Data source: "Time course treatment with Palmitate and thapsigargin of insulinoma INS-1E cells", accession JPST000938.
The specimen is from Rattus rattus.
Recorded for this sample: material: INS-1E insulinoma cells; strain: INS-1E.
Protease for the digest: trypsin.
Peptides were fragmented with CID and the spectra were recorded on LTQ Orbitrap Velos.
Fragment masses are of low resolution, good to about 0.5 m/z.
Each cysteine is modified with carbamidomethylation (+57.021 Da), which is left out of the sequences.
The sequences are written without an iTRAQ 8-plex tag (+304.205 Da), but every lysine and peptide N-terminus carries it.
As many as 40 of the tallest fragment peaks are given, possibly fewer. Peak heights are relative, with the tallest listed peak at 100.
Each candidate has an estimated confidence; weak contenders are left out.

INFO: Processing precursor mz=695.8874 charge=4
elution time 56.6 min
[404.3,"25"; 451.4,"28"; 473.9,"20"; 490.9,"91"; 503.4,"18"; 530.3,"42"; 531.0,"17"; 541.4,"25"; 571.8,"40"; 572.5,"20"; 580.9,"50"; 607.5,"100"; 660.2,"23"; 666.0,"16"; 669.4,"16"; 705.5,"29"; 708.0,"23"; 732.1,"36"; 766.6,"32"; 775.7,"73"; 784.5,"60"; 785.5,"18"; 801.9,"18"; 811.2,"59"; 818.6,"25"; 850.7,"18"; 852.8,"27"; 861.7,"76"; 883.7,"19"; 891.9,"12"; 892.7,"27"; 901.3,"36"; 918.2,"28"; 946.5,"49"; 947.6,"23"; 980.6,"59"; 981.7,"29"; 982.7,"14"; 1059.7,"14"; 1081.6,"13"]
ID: VVDSLQLTASNPVATPVDW[Dioxidation]K
Estimated confidence: 90%
Mods: dioxidation on W19
Formula: C110[13C]14H202N30[15N]2O39
Share of listed intensity explained: 68%
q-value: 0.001
Protein match: Peroxiredoxin-6 (Prdx6, O35244)
Residues: 163-182
Order not fixed by the main ion series: D3-S4, N11-A14, P16-V17
Ions assigned:
404.3,b(1)+
451.4,y(1)+
490.9,y(5)++
503.4,b(2)+
541.4,y(6)++
660.2,b(10)++
669.4,y(2)+
705.5,b(4)+
708.0,b(11)-H2O++
732.1,y(10)++
775.7,y(11)++
784.5,y(3)+
785.5,y(3)+ isotope
801.9,y(12)-H2O++
811.2,y(12)++
818.6,b(5)+
850.7,b(14)++
861.7,y(13)++
901.3,b(15)++
918.2,y(14)++
946.5,b(6)+
947.6,b(6)+ isotope
980.6,y(5)+
981.7,y(5)+ isotope
1059.7,b(7)+
1081.6,y(6)+